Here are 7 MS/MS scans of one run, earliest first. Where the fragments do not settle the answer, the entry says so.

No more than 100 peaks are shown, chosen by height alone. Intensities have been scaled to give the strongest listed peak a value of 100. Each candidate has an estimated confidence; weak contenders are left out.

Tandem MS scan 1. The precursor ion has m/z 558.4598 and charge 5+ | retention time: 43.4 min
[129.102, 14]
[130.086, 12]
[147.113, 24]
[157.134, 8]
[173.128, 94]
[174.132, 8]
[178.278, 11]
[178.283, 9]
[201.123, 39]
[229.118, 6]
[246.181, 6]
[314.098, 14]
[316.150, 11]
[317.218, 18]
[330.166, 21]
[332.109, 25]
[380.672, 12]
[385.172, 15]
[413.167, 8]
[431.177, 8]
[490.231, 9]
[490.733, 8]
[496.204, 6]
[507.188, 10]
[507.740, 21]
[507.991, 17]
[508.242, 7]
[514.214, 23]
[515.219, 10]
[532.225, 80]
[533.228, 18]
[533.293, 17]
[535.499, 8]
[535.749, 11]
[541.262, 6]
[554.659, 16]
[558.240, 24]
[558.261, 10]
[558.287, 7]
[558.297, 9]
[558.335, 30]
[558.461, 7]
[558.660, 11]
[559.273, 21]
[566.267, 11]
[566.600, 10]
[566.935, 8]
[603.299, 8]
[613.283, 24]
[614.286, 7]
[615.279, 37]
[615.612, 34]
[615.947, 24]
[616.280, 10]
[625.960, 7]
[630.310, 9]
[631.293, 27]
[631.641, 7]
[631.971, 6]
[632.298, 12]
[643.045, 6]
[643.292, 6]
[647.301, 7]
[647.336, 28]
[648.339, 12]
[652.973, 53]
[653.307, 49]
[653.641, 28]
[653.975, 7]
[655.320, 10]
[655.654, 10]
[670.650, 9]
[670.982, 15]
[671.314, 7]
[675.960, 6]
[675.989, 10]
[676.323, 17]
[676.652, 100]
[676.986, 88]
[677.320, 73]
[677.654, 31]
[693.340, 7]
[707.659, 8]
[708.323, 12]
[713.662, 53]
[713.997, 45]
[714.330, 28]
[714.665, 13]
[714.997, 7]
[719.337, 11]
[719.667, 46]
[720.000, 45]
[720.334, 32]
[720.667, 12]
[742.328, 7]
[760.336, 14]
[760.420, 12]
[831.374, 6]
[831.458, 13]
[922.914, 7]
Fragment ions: no assignments
Peptide call: no reliable match

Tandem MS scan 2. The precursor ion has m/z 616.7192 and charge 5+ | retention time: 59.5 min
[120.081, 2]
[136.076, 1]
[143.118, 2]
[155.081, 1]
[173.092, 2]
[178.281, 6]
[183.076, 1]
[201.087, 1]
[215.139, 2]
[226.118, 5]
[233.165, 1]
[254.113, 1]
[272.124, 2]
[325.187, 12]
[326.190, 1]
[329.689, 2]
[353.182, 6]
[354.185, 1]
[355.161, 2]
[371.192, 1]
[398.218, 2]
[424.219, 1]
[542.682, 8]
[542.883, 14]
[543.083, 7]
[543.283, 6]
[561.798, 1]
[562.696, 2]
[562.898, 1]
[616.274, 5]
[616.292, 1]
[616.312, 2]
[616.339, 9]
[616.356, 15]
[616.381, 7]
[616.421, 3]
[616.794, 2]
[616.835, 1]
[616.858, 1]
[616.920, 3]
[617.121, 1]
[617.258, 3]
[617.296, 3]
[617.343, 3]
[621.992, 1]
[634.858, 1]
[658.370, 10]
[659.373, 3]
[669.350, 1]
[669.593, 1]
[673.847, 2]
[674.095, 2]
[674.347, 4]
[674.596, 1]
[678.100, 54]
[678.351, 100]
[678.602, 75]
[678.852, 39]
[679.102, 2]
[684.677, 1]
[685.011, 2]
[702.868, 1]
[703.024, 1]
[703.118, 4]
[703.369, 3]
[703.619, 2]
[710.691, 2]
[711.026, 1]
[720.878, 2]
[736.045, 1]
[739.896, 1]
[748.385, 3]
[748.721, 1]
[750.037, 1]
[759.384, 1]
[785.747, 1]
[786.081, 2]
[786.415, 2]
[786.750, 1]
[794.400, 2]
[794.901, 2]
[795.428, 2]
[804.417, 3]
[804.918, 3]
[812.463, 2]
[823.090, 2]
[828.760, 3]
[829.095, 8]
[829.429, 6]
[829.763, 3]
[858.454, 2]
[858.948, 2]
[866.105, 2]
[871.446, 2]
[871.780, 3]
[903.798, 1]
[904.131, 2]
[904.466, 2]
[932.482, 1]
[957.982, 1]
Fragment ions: 658.37 (y6), 329.69 (y6^2+), 795.43 (y7 +H), 398.22 (y7^2+), 669.35 (y12^2+), 794.40 (y14^2+ +SY), 858.45 (y15^2+ +K), 785.75 (y20^3+), 828.76 (y21^3+ +E), 871.45 (y22^3+ +Q), 903.80 (y23^3+ +P), 201.09 (b2 +EA), 272.12 (b3 +A), 371.19 (b4 +V), 183.08 (b2-H2O), 254.11 (b3-H2O), 353.18 (b4-H2O), 173.09 (a2), 120.08 (immonium F), 136.08 (immonium Y), 354.19 (b4-H2O isotope), 659.37 (y6 isotope), 786.08 (y20^3+ isotope), 786.42 (y20^3+ 2nd isotope), 786.75 (y20^3+ 3rd isotope), 794.90 (y14^2+ isotope), 829.10 (y21^3+ isotope), 829.43 (y21^3+ 2nd isotope), 829.76 (y21^3+ 3rd isotope), 858.95 (y15^2+ isotope), 871.78 (y22^3+ isotope), 904.13 (y23^3+ isotope), 904.47 (y23^3+ 2nd isotope)
Peptide call: EAAVPQEIIEHFKSYSLENVHPMAALR
How sure: 90%
Next best: none
Bond coverage: 11 of 26
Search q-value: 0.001
Species: Bacillus subtilis

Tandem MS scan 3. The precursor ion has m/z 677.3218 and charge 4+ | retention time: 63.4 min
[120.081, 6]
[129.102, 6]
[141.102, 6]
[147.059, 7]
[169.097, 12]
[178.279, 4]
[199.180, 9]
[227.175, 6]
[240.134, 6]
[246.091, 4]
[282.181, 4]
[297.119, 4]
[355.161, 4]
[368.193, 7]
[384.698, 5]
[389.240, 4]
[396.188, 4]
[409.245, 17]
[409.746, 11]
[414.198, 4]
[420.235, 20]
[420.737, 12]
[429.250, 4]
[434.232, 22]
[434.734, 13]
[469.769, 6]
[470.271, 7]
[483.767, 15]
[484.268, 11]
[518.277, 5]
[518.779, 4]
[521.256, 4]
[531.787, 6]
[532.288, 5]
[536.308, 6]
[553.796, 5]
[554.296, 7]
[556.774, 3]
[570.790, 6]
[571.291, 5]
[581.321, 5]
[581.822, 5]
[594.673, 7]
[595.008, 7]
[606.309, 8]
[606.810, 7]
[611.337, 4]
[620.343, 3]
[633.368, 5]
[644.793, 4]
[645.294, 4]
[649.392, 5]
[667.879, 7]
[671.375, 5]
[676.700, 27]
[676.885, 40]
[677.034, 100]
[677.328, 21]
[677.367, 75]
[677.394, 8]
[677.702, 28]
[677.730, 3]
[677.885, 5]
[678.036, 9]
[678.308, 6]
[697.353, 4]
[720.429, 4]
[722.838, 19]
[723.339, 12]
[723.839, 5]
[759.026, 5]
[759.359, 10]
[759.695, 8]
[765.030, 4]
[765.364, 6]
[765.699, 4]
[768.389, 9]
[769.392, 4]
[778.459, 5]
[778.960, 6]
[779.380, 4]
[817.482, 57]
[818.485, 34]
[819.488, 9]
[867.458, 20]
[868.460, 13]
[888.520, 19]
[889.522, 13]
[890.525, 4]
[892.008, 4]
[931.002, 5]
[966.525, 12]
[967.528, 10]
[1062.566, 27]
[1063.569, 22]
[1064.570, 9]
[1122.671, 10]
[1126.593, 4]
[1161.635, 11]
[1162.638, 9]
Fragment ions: 644.79 (y12^2+), 722.84 (y14^2+ +GV), 779.38 (y15^2+ +I), 765.03 (y21^3+), 414.20 (b5), 521.26 (y10-NH3^2+), 297.12 (b4-H2O), 396.19 (b5-H2O), 120.08 (immonium F), 645.29 (y12^2+ isotope), 723.34 (y14^2+ isotope), 723.84 (y14^2+ 2nd isotope), 765.36 (y21^3+ isotope), 765.70 (y21^3+ 2nd isotope)
Peptide call: EAGGVPFEFNTIGVDDGIAM(ox)GHIGMR
How sure: 85%
Next best: none
Bond coverage: 4 of 25
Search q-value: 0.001
Species: Bacillus subtilis

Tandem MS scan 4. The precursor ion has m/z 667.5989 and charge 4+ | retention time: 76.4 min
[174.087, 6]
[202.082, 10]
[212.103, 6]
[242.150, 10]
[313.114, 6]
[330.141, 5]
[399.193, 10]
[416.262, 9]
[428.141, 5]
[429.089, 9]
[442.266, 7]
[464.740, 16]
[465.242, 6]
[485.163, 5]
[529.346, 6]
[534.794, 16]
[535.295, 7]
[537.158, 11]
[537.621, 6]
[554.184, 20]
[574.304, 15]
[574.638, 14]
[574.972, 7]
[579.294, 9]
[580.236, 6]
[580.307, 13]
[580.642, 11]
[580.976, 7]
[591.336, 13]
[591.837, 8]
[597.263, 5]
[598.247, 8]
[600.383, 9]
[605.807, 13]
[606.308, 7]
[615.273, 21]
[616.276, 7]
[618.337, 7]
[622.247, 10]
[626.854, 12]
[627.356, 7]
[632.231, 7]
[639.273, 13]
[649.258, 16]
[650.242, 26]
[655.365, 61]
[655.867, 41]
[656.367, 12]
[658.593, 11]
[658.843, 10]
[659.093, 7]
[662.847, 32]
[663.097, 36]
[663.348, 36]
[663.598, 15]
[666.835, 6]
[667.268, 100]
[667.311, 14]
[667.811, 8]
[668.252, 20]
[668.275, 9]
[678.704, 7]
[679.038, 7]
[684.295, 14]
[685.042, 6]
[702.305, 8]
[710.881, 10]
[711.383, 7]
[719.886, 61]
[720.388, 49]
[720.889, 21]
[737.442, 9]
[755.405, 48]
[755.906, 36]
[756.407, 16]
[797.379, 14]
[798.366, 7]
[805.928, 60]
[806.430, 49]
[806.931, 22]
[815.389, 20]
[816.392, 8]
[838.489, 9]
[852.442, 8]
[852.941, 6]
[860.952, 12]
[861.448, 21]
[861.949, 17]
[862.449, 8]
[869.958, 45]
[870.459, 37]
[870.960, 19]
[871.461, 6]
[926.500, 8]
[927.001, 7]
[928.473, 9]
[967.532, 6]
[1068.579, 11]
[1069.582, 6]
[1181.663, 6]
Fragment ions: no assignments
Peptide call: unassigned

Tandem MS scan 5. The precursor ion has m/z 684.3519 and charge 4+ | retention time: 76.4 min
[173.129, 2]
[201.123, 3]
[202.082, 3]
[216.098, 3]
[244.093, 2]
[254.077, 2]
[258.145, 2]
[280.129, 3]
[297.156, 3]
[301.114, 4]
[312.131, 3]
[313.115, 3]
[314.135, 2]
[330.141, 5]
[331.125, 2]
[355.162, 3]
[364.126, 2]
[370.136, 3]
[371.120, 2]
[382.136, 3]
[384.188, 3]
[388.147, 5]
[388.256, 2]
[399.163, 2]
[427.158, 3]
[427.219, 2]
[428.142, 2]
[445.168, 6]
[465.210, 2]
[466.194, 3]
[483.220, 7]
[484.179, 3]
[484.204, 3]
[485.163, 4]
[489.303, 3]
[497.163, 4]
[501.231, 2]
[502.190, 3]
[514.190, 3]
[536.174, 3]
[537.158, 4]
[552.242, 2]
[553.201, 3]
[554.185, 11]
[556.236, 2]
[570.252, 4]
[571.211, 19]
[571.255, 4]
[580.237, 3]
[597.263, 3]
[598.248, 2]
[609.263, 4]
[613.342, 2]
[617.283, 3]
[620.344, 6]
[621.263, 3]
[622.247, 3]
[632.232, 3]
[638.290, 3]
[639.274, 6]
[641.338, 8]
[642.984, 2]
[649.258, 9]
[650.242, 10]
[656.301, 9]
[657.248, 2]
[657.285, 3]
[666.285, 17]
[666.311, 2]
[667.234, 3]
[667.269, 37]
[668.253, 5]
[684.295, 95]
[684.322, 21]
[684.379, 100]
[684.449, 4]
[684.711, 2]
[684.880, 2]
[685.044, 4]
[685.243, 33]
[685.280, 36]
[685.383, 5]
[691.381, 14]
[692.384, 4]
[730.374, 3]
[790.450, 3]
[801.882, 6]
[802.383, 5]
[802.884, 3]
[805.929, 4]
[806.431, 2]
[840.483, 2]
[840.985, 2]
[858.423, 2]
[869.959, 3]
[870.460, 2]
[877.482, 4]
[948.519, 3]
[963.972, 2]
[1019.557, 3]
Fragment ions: 388.26 (y4), 489.30 (y5 +T), 620.34 (y6 +M), 691.38 (y7 +A), 790.45 (y8 +V), 877.48 (y9 +S), 948.52 (y10 +A), 1019.56 (y11 +A), 730.37 (b7), 801.88 (b15^2+), 858.42 (b16^2+ +L), 297.16 (b3-H2O), 963.97 (b19-H2O^2+), 692.38 (y7 isotope), 802.38 (b15^2+ isotope), 802.88 (b15^2+ 2nd isotope)
Peptide call: DKATSNIC[+71.0371]SNQALNALAASVAMTALGK
How sure: 90%
Next best: none
Species: Bacillus subtilis

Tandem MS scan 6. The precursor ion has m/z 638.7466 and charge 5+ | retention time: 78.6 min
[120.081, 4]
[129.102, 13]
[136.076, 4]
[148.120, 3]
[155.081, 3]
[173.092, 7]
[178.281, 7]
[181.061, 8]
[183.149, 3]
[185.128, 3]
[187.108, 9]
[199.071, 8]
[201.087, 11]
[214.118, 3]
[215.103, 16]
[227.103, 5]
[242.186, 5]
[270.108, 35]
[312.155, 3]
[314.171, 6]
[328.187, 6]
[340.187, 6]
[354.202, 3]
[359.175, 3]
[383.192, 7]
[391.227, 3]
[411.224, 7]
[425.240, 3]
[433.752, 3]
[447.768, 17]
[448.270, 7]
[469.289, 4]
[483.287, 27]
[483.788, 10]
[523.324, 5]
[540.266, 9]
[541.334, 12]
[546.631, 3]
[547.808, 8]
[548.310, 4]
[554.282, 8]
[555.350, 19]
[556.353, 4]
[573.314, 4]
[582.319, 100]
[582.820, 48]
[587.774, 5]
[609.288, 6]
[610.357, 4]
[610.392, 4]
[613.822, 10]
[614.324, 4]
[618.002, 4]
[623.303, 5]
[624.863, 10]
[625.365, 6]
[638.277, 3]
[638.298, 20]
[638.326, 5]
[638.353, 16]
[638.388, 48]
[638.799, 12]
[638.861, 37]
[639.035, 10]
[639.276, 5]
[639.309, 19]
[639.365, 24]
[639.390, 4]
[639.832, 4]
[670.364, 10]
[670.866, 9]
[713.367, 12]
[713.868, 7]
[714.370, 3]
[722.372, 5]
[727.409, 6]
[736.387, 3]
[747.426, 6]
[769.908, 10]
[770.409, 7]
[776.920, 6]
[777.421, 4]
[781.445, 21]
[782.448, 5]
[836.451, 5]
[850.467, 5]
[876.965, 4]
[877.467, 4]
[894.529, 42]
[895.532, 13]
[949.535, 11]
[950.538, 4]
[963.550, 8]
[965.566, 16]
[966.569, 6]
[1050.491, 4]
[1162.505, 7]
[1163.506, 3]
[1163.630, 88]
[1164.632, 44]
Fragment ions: 727.41 (y7), 613.82 (y12^2+), 670.36 (y13^2+ +L), 776.92 (y15^2+ +NV), 242.19 (b2 +KL), 1163.63 (b10), 582.32 (b10^2+), 713.37 (b12^2+ +DF), 769.91 (b13^2+ +I), 546.63 (b14^3+ +V), 129.10 (y1-H2O), 411.22 (b4-NH3), 573.31 (b10-H2O^2+), 120.08 (immonium F), 136.08 (immonium Y), 582.82 (b10^2+ isotope), 614.32 (y12^2+ isotope), 670.87 (y13^2+ isotope), 713.87 (b12^2+ isotope), 714.37 (b12^2+ 2nd isotope), 770.41 (b13^2+ isotope), 777.42 (y15^2+ isotope), 1164.63 (b10 isotope)
Peptide call: KLADKTYELTDFIVNVLGVEDVGATLHTK
How sure: 90%
Next best: none
Bond coverage: 8 of 28
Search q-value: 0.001
Species: Bacillus subtilis

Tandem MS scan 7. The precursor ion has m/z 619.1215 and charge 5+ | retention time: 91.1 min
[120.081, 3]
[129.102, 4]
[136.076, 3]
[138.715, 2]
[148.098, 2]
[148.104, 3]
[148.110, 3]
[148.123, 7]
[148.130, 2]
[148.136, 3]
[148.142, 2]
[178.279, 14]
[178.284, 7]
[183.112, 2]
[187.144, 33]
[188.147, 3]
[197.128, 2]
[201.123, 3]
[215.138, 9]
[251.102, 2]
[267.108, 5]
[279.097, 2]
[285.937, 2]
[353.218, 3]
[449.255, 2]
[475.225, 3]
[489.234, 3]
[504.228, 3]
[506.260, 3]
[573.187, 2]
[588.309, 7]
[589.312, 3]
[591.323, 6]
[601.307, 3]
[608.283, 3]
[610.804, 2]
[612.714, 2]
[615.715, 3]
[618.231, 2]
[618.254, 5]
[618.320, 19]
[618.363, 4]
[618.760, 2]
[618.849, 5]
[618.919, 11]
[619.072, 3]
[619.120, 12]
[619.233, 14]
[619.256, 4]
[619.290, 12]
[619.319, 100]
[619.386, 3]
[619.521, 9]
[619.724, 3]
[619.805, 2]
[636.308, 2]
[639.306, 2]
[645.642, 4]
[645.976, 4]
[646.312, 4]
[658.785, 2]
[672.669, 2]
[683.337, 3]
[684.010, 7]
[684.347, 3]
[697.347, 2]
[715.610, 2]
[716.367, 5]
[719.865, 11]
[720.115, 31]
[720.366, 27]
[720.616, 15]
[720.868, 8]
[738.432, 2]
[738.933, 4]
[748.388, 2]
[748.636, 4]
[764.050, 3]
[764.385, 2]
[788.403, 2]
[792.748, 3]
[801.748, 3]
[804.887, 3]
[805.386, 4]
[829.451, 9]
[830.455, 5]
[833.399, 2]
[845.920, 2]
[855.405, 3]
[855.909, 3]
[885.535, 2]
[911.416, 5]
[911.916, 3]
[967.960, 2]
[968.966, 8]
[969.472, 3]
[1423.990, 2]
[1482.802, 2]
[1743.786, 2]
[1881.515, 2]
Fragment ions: no assignments
Peptide call: unassigned

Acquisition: Source organism: Bacillus subtilis subsp. subtilis str. 168. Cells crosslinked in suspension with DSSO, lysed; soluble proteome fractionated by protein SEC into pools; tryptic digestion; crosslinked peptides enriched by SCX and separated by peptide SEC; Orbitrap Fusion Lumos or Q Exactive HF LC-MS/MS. Sample conditions: strain: 168; material: cells, soluble proteome; treatment: in-cell crosslinking with DSSO; extract: crosslinked peptides enriched by cation exchange and size exclusion chromatography. Enzymatic digestion was performed using trypsin. Acquisition instrument: Orbitrap Fusion Lumos.